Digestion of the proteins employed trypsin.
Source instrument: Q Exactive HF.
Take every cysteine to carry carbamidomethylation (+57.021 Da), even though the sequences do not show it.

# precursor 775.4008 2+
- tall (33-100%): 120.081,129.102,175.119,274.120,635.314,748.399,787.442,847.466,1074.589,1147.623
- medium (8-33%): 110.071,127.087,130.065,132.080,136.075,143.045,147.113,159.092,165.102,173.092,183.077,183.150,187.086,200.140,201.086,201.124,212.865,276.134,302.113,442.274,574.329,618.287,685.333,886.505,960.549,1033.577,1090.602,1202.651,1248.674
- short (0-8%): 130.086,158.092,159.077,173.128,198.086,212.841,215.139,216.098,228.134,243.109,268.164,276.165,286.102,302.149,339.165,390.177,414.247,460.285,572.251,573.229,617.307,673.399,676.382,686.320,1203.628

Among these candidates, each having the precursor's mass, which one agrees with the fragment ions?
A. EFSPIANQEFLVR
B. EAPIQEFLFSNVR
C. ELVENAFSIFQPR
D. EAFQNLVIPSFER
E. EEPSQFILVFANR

D = EAFQNLVIPSFER. Matched b and y ions per candidate: 1 for A, 2 for B, 1 for C, 8 for D and 1 for E.

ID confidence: 99%
Ions assigned: 120.081 -> imm F | 158.092 -> y1-NH3 | 173.092 -> a2 | 175.119 -> y1 | 183.077 -> b2-H2O | 200.140 -> NL-CO internal | 201.086 -> b2 | 228.134 -> NL internal | 243.109 -> QN internal | 276.134 -> FQ internal | 390.177 -> FQN internal | 572.251 -> b5-H2O | 573.229 -> b5-NH3 | 617.307 -> y5-H2O | 618.287 -> y5-NH3 | 635.314 -> y5 | 685.333 -> b6-H2O | 686.320 -> b6-NH3 | 748.399 -> y6 | 847.466 -> y7 | 960.549 -> y8 | 1074.589 -> y9 | 1202.651 -> y10